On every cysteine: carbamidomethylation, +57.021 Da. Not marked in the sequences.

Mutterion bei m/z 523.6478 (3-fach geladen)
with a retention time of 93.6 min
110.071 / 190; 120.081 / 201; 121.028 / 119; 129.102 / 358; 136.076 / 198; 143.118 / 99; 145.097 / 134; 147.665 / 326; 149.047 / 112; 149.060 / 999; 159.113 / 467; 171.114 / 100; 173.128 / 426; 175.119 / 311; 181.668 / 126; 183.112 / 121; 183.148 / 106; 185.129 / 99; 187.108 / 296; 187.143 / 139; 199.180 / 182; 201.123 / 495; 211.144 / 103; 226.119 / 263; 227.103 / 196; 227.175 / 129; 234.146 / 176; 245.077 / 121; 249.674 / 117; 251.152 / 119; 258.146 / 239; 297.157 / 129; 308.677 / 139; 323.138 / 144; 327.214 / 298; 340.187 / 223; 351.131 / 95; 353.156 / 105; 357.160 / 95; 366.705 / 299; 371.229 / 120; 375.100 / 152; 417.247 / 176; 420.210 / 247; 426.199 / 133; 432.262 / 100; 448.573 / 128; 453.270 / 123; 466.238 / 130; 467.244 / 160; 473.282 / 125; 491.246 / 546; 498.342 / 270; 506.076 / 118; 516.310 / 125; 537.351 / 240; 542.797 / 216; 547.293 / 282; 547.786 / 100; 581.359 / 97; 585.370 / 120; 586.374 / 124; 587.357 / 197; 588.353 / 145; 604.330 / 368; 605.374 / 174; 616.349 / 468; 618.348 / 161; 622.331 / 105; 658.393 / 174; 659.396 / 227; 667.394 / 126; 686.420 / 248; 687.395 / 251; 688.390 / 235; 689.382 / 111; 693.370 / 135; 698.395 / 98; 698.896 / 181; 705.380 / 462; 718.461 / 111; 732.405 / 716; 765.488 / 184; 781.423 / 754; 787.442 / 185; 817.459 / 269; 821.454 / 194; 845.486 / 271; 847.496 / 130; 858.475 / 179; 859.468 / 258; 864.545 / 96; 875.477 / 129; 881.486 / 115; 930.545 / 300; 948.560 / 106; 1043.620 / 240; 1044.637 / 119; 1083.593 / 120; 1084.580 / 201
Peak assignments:
| m/z | ion |
|---|---|
| 234.146 | y2 +SK |
| 420.210 | y4 +GE |
| 491.246 | y5 +A |
| 604.330 | y6 +L |
| 705.380 | y7 +T |
| 875.477 | y9 +AV |
| 581.359 | b5 |
| 765.488 | b7 +LA |
| 864.545 | b8 +V |
| 129.102 | y1-H2O |
| 659.396 | b13-H2O^2 |
Best match: LKPEILAVTLAGESK
Confidence in the match: strong
Formula: C71H125N17O22; Theoretical neutral mass: 1567.9185 Da; Matched intensity: 14%; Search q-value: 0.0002; Neutral mass: 1567.922 Da
Probable second peptide in the scan: SVALIPQAEAAVIER [z=3] - y1 175.119, b2 187.108, b3 258.146, b4 371.229, y3 417.247, y6 658.393

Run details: Sample species: Mycobacterium tuberculosis H37Rv. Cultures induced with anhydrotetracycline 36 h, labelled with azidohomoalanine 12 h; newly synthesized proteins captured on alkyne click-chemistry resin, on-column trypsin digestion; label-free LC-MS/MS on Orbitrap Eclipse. The protease here was trypsin. Data were collected on Orbitrap Eclipse.